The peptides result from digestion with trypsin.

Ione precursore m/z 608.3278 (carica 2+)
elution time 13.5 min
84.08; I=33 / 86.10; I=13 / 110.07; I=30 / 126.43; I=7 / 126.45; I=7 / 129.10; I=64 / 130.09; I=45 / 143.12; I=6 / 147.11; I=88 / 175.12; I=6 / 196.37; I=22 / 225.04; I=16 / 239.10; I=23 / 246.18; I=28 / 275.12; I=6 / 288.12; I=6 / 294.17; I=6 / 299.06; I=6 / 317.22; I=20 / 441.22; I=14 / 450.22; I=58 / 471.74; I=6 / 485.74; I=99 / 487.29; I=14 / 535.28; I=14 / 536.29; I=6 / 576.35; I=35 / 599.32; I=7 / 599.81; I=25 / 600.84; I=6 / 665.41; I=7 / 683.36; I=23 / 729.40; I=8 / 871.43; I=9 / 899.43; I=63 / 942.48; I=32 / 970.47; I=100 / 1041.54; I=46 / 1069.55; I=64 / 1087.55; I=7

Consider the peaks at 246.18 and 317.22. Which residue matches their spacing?
Taking the difference yields 71.04, in agreement with alanine (A), residue mass 71.04.

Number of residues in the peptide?
10 residues long.

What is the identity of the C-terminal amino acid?
K, lysine.

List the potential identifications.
{"HRELFSEAVK": "99%"}

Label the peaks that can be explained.
Imm-K-NH3 (84.08) | Imm-L/I (86.10) | Imm-H (110.07) | y1-H2O (129.10) | y1-NH3 (130.09) | y1 (147.11) | y2 (246.18) | internal SEA (288.12) | b2 (294.17) | y3 (317.22) | b7-H2O++ (441.22) | b7++ (450.22) | b8++ (485.74) | b9++ (535.28) | b4 (536.29) | prec-H2O++ (599.32) | prec-NH3++ (599.81) | b5 (683.36) | b7 (899.43) | a8 (942.48) | b8 (970.47) | b9 (1069.55)

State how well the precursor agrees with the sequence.
The m/z calculates to 608.3277, so the error is +0.2 ppm.

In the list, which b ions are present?
b2, b4, b5, b7, b8 and b9.

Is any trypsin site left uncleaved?
No cut occurred after R2, so the count is 1.